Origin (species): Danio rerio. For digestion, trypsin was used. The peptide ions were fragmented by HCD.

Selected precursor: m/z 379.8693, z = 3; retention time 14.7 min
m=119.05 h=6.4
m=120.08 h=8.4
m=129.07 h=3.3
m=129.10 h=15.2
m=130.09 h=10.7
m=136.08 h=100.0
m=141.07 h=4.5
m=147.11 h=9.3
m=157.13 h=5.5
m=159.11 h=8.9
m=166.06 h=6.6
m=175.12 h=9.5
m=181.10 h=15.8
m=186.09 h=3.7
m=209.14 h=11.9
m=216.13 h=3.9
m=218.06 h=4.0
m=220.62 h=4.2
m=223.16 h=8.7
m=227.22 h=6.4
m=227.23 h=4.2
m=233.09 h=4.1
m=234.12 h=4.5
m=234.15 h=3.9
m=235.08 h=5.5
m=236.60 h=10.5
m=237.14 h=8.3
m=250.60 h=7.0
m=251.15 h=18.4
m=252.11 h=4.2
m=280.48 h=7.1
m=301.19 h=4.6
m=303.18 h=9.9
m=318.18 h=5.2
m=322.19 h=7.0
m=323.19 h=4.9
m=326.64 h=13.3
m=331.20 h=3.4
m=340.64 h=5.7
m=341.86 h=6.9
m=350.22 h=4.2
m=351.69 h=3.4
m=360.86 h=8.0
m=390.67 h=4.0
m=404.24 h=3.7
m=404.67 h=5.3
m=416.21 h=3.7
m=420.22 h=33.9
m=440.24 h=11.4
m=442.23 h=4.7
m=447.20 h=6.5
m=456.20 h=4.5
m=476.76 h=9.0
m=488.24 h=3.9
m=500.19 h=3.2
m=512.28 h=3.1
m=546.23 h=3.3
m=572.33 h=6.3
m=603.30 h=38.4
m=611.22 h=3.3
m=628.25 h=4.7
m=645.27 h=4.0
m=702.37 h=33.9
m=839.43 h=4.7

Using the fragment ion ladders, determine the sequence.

Neutral precursor mass: 1136.586 Da, from m/z 379.8693 at charge 3+.

y series, C-terminal end first, starting from the mass of water plus a proton (19.018):
y1 175.12: +156.10 = R
y2 303.18: +128.06 = Q
y3 440.24: +137.06 = H
y4 603.30: +163.06 = Y
y5 702.37: +99.07 = V
y6 839.43: +137.06 = H
From the final y ion to the full peptide (MH+): 298.16 = a stretch of undetermined residues

Putting the steps together: {298.16}HVYHQR. This is not a full sequence.

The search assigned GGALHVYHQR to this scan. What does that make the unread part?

298.16 Da is GGAL, whose residues add up to 298.164.
Whole peptide: calculated 1136.584 Da, measured 1136.586.

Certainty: high
Assigned peaks: 136.08 -> immonium Y; 603.30 -> y4; 420.22 -> y6^2+; 702.37 -> y5; 251.15 -> int LH; 209.14 -> int HV-CO; 440.24 -> y3; 303.18 -> y2; 175.12 -> y1; 476.76 -> y7^2+; 223.16 -> int LH-CO; 237.14 -> int HV; 360.86 -> y9^3+; 322.19 -> int ALH; 341.86 -> y8^3+; 318.18 -> y7^3+; 839.43 -> y6; 350.22 -> int LHV; 220.62 -> y3^2+; 186.09 -> b3; 351.69 -> y5^2+; 129.07 -> int GA; 512.28 -> y8^2+